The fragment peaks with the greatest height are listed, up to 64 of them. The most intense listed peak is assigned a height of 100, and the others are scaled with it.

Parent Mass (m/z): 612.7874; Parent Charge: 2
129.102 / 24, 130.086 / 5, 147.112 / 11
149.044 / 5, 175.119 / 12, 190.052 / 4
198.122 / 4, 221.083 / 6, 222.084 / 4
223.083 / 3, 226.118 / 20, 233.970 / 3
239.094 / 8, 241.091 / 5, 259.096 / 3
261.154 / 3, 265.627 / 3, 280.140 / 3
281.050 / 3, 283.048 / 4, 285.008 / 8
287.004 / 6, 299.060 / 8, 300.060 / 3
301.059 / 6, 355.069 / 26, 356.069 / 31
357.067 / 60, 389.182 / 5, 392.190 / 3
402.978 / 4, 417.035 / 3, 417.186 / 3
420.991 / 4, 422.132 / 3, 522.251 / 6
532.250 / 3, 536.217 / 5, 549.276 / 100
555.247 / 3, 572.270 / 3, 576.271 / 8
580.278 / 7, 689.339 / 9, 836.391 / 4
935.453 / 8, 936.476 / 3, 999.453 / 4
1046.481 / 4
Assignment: PQYM(ox)IGSGNNK - 0.99
PTMs: oxidation on M4; Error: -0.2 ppm; Intensity explained: 21%; Residues the ladder does not order: P1-Q2, G6-N9
Interpreted peaks: 129.10 (y1-H2O), 130.09 (y1-NH3), 147.11 (y1), 198.12 (a2), 226.12 (b2), 261.15 (y2), 389.18 (b3), 536.22 (b4), 576.27 (y6), 836.39 (y8), 935.45 (y9-CH4SO), 999.45 (y9)

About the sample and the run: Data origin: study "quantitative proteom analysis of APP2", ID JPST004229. Material from Arabidopsis thaliana was analysed. For digestion, trypsin was used. Measured on Orbitrap Exploris 480 (HCD).